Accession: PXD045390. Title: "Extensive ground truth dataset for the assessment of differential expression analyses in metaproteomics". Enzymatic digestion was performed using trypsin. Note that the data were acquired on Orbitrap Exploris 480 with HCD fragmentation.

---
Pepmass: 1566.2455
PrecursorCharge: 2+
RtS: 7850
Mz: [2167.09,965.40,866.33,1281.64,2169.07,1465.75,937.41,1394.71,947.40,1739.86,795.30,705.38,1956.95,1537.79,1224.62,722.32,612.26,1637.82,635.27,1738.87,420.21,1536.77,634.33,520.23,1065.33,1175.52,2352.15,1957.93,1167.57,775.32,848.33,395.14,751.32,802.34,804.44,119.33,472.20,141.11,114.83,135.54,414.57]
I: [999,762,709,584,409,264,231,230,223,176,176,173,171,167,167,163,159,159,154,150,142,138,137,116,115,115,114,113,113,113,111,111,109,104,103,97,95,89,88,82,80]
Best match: DGADLYC[+57.0215]AVPISMTTAALGGTFDVATLDGTK
Posterior probability: 99%
Modifications: carbamidomethylation on C7 | Molecular formula: C135H215N33O48S2 | Intensity explained: 73% | Cleavages seen: 18 of 30 | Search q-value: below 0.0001
Fragment annotation: 420.21 (y4), 634.33 (y6), 705.38 (y7), 804.44 (y8), 1167.57 (y11), 1224.62 (y12), 1281.64 (y13), 1394.71 (y14), 1465.75 (y15), 1536.77 (y16), 1637.82 (y17), 1738.87 (y18), 1956.95 (y20), 2167.09 (y22), 472.20 (b5), 635.27 (b6), 795.30 (b7), 866.33 (b8), 965.40 (b9), 1175.52 (b11), 848.33 (b8-H2O), 947.40 (b9-H2O), 937.41 (a9), 395.14 (internal YC[+57.0215]A)